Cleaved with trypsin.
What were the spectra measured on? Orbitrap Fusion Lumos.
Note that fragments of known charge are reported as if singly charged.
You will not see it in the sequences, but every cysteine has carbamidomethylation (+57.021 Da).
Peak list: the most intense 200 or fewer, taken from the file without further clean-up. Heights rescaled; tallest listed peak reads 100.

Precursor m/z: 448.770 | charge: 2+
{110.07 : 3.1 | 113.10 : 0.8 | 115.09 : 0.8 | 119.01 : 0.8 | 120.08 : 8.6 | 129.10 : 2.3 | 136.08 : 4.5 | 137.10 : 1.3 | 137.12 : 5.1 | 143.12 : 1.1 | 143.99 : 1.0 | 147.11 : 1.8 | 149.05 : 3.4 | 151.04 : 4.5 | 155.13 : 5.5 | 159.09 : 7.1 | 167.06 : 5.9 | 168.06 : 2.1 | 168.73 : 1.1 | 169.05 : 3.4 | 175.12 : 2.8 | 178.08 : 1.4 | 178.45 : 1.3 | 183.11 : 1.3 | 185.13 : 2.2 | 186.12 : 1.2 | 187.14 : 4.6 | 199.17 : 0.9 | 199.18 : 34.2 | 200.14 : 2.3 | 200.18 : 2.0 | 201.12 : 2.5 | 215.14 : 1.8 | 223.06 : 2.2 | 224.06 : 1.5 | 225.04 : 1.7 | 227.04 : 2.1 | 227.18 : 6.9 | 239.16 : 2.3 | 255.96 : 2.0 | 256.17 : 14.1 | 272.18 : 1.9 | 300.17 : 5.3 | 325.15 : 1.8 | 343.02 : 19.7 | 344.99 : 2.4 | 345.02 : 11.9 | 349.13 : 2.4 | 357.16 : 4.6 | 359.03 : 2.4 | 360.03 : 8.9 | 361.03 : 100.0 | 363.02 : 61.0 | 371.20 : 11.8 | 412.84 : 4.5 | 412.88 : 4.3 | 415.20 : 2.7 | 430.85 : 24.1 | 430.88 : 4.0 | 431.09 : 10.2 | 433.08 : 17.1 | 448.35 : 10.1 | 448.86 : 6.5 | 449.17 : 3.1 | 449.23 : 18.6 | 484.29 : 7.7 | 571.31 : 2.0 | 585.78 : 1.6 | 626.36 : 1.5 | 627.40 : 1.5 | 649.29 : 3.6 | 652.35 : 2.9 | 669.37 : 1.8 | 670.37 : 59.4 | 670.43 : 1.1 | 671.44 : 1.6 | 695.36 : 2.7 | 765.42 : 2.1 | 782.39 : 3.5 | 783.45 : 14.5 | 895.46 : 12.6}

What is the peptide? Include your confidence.
LLWIDTK[Label:13C(6)15N(2)] (confidence 99%)

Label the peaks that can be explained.
y1 = 155.13, y2 = 256.17, y3 = 371.20, y4 = 484.29, y5 = 670.37, y6 = 783.45, b2 = 227.18, y1-H2O = 137.12, y5-H2O = 652.35, a2 = 199.18, WID internal = 415.20, immonium W = 159.09, a2 13C = 200.18

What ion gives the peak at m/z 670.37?
m/z: 670.37 | Ion: y5 | Description: the last 5 residues (WIDTK), charge 1+